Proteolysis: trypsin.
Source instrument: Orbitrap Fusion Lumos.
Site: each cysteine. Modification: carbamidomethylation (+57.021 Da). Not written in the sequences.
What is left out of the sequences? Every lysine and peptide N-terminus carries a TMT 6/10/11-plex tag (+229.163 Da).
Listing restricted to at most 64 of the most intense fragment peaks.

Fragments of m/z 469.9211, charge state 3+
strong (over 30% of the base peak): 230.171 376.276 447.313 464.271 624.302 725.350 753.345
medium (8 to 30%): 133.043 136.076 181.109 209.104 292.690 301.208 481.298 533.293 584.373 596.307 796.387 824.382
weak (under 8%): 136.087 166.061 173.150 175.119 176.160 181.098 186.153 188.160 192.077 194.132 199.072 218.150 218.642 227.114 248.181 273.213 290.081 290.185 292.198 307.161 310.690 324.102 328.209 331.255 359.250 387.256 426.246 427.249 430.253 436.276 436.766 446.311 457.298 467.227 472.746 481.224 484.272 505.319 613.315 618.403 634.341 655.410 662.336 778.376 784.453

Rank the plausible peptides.
1) AYCEAHAK (secure, 99%)

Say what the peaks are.
133.04 immonium C(cam), 136.08 immonium Y, 181.11 AH-CO internal, 209.10 AH internal, 230.17 tag ion, 273.21 a1, 290.08 CE internal, 292.69 y3++, 301.21 b1, 324.10 YC internal, 328.21 y4++, 359.25 y1-NH3, 376.28 y1, 436.28 a2, 447.31 y2, 464.27 b2, 472.75 y6++, 481.22 b6++, 584.37 y3, 596.31 a3, 624.30 b3, 655.41 y4, 725.35 a4, 753.35 b4, 784.45 y5, 796.39 a5, 824.38 b5

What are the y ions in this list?
y1, y2, y3, y4, y5 and y6.

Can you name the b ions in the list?
b1, b2, b3, b4, b5 and b6.

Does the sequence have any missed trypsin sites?
Missed cleavages: none.

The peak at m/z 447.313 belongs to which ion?
The ion at m/z 447.313 is y2, corresponding to the last 2 residues (AK), charge 1+.